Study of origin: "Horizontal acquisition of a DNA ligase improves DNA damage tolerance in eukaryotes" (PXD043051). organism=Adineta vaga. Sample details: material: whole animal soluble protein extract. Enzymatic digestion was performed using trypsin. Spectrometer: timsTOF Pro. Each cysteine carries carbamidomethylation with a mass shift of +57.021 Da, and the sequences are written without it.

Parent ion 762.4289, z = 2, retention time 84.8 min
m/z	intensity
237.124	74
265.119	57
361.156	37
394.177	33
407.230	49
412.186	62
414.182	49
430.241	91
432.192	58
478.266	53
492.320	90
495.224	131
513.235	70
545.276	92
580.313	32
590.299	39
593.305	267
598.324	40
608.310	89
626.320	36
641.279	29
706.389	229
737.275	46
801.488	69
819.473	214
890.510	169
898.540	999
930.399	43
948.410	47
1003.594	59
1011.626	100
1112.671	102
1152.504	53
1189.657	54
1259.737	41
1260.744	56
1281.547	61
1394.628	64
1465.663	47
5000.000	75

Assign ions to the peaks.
{"407.230": "y(3) +PYK", "478.266": "y(4) +A", "801.488": "y(7) +PLI", "898.540": "y(8) +P", "1011.626": "y(9) +L", "1112.671": "y(10) +T", "1259.737": "y(11) +F", "265.119": "b(2) +TY", "412.186": "b(3) +F", "513.235": "b(4) +T", "626.320": "b(5) +L", "394.177": "b(3)-18", "495.224": "b(4)-18", "608.310": "b(5)-18", "237.124": "a(2)", "598.324": "a(5)", "492.320": "internal PPLIA", "1260.744": "y(11) iso1"}

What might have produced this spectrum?
TYFTLPPLIAPYK (near certain, 99%)
Likely co-fragmented peptide: CVTAISDGGSFGELALIYGTPR/3 at m/z 762.05, with b(3) 361.156, y(4) 430.241, b(4) 432.192, b(5) 545.276, y(5) 593.305, y(6) 706.389, y(7) 819.473, y(8) 890.510, b(10) 948.410, y(9) 1003.594, b(12) 1152.504, y(11) 1189.657, b(13) 1281.547, b(14) 1394.628, b(15) 1465.663